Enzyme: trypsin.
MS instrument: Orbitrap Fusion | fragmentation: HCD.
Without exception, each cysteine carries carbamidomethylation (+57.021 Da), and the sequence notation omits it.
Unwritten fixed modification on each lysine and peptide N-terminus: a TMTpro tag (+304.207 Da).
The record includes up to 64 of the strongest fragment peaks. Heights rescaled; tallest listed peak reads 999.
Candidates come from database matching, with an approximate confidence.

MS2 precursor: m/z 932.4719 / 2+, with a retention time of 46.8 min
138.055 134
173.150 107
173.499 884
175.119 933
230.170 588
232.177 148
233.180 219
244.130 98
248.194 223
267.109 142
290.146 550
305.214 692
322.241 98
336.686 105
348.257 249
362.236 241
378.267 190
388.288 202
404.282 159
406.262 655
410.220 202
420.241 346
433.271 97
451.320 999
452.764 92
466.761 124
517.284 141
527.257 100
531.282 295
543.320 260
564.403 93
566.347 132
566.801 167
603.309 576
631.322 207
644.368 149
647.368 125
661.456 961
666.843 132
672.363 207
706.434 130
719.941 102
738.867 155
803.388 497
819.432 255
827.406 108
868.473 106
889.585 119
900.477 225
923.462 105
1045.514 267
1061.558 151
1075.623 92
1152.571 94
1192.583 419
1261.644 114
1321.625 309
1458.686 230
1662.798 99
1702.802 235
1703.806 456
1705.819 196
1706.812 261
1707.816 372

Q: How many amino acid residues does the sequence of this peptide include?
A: Its length is 13 residues.

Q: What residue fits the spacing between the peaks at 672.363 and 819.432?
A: A difference of 147.069 is observed; it matches phenylalanine (F), residue mass 147.068.

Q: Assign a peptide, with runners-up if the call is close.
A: THEFIEAEAIEDR
Probability correct: 0.99
Could also be: none found

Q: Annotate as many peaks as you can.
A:
175.119 y1
290.146 y2
305.214 cleaved tag
378.267 a1
406.262 b1
527.257 internal HEFI
531.282 b6(2+)
543.320 b2
566.801 b7(2+)
603.309 y5
631.322 b8(2+)
644.368 a3
666.843 b9(2+)
672.363 b3
803.388 y7
819.432 b4
923.462 prec-H2O(2+)
1045.514 y9
1061.558 b6
1192.583 y10
1261.644 b8
1321.625 y11
1458.686 y12

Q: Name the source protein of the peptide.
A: SAFB-like transcription modulator (Sltm, A0A0G2K904), residues 153 to 165 (other genes whose proteins hold it: 1).

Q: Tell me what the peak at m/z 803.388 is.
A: The ion y7 gives the peak at m/z 803.388; it corresponds to the last 7 residues (AEAIEDR), charge 1+.

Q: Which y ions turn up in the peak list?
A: y1, y2, y5, y7, y9, y10, y11 and y12.